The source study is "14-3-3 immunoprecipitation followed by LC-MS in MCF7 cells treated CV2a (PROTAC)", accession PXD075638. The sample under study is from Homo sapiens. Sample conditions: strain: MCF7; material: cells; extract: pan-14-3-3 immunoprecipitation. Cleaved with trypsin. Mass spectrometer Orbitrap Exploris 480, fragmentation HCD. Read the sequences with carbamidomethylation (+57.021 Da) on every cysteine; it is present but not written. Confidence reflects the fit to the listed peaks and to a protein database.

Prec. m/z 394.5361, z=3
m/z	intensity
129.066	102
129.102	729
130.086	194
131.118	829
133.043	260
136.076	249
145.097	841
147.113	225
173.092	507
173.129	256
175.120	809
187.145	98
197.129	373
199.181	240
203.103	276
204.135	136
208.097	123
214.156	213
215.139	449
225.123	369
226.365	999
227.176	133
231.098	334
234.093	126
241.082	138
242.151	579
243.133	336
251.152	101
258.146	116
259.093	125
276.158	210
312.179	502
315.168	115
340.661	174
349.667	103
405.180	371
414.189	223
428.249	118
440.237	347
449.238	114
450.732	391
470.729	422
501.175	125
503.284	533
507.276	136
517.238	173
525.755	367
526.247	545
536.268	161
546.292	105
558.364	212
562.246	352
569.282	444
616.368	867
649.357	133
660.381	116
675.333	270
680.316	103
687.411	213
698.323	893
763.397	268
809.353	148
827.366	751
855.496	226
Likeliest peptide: LQLEEEQHR (high)
Modifications: none | Backbone bonds with an ion: 7 of 8 | Protein: Periplakin (PPL, O60437) | Position in protein: 1464-1472 | Organism: Homo sapiens
Interpreted peaks: 175.120 = y1, 214.156 = a2, 225.123 = b2-NH3, 242.151 = b2, 312.179 = y2, 340.661 = y5-H2O²⁺, 349.667 = y5²⁺, 405.180 = y6-H2O²⁺, 414.189 = y6²⁺, 440.237 = y3, 470.729 = y7²⁺, 525.755 = y8-H2O²⁺, 526.247 = y8-NH3²⁺, 569.282 = y4, 680.316 = y5-H2O, 698.323 = y5, 809.353 = y6-H2O, 827.366 = y6
Likely also present: CTTSILHNLSHHR (4+, m/z 394.70): 449.238 = y3, 536.268 = y4, 649.357 = y5, 763.397 = y6